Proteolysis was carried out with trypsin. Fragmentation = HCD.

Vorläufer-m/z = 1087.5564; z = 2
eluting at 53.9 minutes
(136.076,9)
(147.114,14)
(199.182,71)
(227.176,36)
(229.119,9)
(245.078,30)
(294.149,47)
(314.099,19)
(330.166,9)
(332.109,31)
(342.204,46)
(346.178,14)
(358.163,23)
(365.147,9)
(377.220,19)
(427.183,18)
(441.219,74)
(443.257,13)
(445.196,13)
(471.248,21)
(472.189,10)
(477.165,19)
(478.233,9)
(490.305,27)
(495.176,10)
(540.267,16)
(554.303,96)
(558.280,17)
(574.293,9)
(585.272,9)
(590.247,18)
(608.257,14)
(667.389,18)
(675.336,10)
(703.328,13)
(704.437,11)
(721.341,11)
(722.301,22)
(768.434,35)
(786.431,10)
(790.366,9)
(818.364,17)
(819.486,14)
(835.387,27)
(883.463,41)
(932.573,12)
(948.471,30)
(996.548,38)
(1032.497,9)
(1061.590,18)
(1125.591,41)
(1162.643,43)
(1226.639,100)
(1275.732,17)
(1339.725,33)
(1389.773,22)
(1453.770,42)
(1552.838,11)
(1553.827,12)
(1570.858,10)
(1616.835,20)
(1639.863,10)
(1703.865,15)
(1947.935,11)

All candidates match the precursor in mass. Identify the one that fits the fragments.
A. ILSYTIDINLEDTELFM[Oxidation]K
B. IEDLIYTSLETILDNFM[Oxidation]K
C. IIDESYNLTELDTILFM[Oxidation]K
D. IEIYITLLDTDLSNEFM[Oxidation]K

Option C: IIDESYNLTELDTILFM[Oxidation]K. Tally of matched b and y ions: 6 for A, 6 for B, 22 for C and 5 for D.

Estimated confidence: 99%
Peak labels:
- 136.076: Imm-Y
- 147.114: y1
- 199.182: a2
- 227.176: b2
- 229.119: internal ID
- 245.078: internal DE
- 294.149: y2
- 314.099: internal DES-H2O
- 330.166: internal LDT
- 332.109: internal DES
- 342.204: b3
- 358.163: internal IDE
- 365.147: internal SYN
- 377.220: y3-CH4SO
- 441.219: y3
- 445.196: internal IDES
- 471.248: b4
- 478.233: internal SYNL
- 490.305: y4-CH4SO
- 495.176: internal DESY
- 540.267: b5-H2O
- 554.303: y4
- 558.280: b5
- 667.389: y5
- 703.328: b6-H2O
- 704.437: y6-CH4SO
- 721.341: b6
- 768.434: y6
- 818.364: b7-NH3
- 835.387: b7
- 883.463: y7
- 948.471: b8
- 996.548: y8
- 1032.497: b9-NH3
- 1061.590: y9-CH4SO
- 1125.591: y9
- 1162.643: y10-CH4SO
- 1226.639: y10
- 1275.732: y11-CH4SO
- 1339.725: y11
- 1389.773: y12-CH4SO
- 1453.770: y12
- 1552.838: y13-CH4SO
- 1616.835: y13
- 1639.863: y14-CH4SO
- 1703.865: y14
- 1947.935: y16